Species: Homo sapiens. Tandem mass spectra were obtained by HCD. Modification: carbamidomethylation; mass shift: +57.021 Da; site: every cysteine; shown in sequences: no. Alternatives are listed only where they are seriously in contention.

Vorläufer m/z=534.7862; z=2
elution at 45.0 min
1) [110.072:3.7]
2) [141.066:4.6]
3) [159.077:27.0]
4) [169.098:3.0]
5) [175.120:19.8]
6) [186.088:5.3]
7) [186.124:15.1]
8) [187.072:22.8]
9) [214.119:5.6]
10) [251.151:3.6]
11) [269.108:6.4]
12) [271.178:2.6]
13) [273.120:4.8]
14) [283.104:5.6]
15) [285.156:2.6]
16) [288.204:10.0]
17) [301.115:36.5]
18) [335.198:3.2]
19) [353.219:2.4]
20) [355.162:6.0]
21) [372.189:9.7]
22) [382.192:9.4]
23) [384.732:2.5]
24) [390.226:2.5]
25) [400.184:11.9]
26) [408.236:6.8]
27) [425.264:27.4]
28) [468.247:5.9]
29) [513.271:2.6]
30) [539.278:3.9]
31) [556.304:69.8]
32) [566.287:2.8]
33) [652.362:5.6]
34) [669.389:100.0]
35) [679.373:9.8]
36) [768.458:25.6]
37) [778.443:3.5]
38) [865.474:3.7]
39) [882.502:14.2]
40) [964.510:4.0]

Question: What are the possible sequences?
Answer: DANVLMHLR, 0.99

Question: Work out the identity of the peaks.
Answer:
* 175.120 = y1
* 288.204 = y2
* 425.264 = y3
* 556.304 = y4
* 669.389 = y5
* 335.198 = y5++
* 768.458 = y6
* 384.732 = y6++
* 882.502 = y7
* 187.072 = b2
* 301.115 = b3
* 400.184 = b4
* 513.271 = b5
* 271.178 = y2-NH3
* 408.236 = y3-NH3
* 539.278 = y4-NH3
* 652.362 = y5-NH3
* 865.474 = y7-NH3
* 283.104 = b3-H2O
* 159.077 = a2
* 273.120 = a3
* 372.189 = a4
* 186.088 = int(AN)
* 186.124 = int(NV-CO)
* 214.119 = int(NV)
* 251.151 = int(HL)
* 269.108 = int(MH)
* 285.156 = int(ANV)
* 382.192 = int(LMH)
* 110.072 = Imm-H

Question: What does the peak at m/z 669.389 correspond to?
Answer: The m/z 669.389 peak is y5, meaning the last 5 residues (LMHLR), charge 1+.